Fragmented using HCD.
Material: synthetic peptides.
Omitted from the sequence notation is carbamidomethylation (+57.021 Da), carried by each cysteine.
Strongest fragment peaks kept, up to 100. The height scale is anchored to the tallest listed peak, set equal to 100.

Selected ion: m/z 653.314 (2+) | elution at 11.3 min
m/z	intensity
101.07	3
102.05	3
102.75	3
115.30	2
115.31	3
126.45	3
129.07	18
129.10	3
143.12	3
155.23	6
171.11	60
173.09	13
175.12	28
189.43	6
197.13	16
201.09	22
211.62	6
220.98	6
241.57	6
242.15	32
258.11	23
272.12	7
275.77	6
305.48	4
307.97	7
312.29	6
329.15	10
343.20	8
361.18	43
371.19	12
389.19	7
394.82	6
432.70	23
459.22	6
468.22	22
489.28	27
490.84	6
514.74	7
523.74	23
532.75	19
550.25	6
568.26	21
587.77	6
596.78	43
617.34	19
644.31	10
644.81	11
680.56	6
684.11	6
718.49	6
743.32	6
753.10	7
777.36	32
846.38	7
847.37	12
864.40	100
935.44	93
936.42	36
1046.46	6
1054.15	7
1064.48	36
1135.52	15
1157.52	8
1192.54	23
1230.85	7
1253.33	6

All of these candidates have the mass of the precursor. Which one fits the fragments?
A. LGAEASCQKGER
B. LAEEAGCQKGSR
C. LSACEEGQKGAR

It's A: LGAEASCQKGER. Count the b and y ions that match: 19 for A, 3 for B and 3 for C.

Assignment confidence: 99%
Annotation: 101.07 -> Q immonium | 102.05 -> E immonium | 129.07 -> int GA | 143.12 -> a2 | 171.11 -> b2 | 173.09 -> int AE-CO | 175.12 -> y1 | 201.09 -> int AE | 242.15 -> b3 | 258.11 -> int GAE | 272.12 -> int AEA | 329.15 -> int GAEA | 343.20 -> a4 | 361.18 -> y3 | 371.19 -> b4 | 389.19 -> y6++ | 432.70 -> y7++ | 459.22 -> y8-H2O++ | 468.22 -> y8++ | 489.28 -> y4 | 523.74 -> y9-H2O++ | 532.75 -> y9++ | 568.26 -> y10++ | 587.77 -> y11-H2O++ | 596.78 -> y11++ | 617.34 -> y5 | 644.31 -> p-H2O++ | 644.81 -> p-NH3++ | 777.36 -> y6 | 846.38 -> y7-H2O | 847.37 -> y7-NH3 | 864.40 -> y7 | 935.44 -> y8 | 1046.46 -> y9-H2O | 1064.48 -> y9 | 1135.52 -> y10 | 1192.54 -> y11